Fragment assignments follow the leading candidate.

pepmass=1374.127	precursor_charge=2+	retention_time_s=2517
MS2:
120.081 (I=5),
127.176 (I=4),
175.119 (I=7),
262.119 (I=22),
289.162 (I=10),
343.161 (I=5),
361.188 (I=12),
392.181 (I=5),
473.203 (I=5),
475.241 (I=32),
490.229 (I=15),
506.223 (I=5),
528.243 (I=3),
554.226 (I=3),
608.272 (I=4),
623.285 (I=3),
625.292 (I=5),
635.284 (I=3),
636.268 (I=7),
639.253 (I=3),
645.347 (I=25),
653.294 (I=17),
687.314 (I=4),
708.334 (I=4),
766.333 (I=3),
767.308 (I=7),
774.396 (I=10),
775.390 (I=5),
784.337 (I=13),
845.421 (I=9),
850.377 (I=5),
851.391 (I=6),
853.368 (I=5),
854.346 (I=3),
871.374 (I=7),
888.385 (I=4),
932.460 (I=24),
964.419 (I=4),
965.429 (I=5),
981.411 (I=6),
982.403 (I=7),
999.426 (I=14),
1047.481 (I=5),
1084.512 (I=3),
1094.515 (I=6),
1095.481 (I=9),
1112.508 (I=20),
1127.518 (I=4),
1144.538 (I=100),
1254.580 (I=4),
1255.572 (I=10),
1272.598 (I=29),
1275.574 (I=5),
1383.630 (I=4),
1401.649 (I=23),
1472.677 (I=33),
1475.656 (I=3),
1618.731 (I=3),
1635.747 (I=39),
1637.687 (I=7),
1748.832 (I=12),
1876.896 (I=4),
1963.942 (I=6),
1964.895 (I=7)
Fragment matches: {"1144.538": "y10", "1635.747": "y14", "1472.677": "y13", "475.241": "y3", "1272.598": "y11", "645.347": "y5", "932.460": "y8", "1401.649": "y12", "262.119": "b2", "1112.508": "b9", "653.294": "b5", "490.229": "b4", "999.426": "b8", "784.337": "b6", "1748.832": "y15", "361.188": "b3", "1255.572": "y11-NH3", "289.162": "y2", "774.396": "y6", "845.421": "y7", "1095.481": "b9-NH3", "982.403": "b8-NH3", "175.119": "y1", "767.308": "b6-NH3", "636.268": "b5-NH3", "871.374": "b7", "981.411": "b8-H2O", "473.203": "b4-NH3", "1275.574": "b10", "343.161": "internal NVE", "506.223": "internal NVEY", "120.081": "imm(F)", "392.181": "internal VEY", "1047.481": "y9", "1127.518": "y10-NH3", "1383.630": "y12-H2O", "1254.580": "y11-H2O", "1876.896": "y16", "1618.731": "y14-NH3", "1084.512": "a9", "854.346": "b7-NH3", "1475.656": "b12", "766.333": "b6-H2O", "635.284": "b5-H2O"}
Best match: FNVEYMSQIYAEQPDSAEGIWNR (confident, 98%)
PTMs: none
Elemental formula: C122H175N31O40S
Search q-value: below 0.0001
Protein match: L-glutamate gamma-semialdehyde dehydrogenase (Celly_0635, F0RB68)
Organism: Cellulophaga lytica
Neutral mass: 2746.239 Da
Residues the ladder does not order: F1-N2, G19-I20

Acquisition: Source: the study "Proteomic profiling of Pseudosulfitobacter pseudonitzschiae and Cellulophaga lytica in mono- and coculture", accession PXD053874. The study covers Cellulophaga lytica and Pseudosulfitobacter pseudonitzschiae. Sample details: material: cells from agar colonies; medium: RMAR agar (1.2% agar). Digestion: trypsin. Instrument used: Orbitrap Exploris 480. Fragmentation used: HCD.